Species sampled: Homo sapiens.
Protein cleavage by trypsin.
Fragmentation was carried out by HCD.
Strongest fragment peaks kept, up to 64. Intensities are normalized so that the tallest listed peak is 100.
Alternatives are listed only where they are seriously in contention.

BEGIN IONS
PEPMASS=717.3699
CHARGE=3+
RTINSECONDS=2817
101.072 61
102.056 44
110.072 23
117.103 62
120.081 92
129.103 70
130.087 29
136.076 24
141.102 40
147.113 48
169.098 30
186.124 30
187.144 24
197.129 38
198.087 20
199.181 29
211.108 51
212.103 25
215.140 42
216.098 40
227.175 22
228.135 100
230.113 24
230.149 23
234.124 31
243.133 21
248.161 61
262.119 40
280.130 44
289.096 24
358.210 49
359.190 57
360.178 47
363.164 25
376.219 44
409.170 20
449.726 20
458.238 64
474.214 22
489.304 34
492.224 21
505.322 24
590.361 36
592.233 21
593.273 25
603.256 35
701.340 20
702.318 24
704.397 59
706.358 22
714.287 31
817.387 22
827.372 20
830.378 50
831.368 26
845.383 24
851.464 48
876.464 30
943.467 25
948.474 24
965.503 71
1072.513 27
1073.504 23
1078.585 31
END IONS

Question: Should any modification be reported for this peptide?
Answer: Yes - carbamylation on the N-terminus and carbamidomethylation on C5.

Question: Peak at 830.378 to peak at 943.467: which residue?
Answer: The spacing of 113.089 matches leucine or isoleucine (L/I), whose residue mass is 113.084.

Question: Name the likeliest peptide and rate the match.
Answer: [+43.0058]-IQEKC[+57.0215]QLEINFNTLQTK (very high, 99%)

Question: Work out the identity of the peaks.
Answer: imm. Q 101.072 | imm. E 102.056 | imm. F 120.081 | a(1) 129.103 | y(1)-17 130.087 | y(1) 147.113 | y(2)-18 230.149 | y(2) 248.161 | y(3)-18 358.210 | y(3)-17 359.190 | int FNT 363.164 | y(3) 376.219 | y(4) 489.304 | y(5) 590.361 | b(5) 702.318 | y(6) 704.397 | b(6) 830.378 | y(7) 851.464 | b(7) 943.467 | y(8)-17 948.474 | y(8) 965.503 | b(8) 1072.513 | y(9) 1078.585

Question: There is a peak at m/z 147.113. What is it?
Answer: m/z 147.113 is y(1): the last residue (K), charge 1+.

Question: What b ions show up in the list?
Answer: b5, b6, b7 and b8.

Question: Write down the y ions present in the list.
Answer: y1, y2, y3, y4, y5, y6, y7, y8 and y9.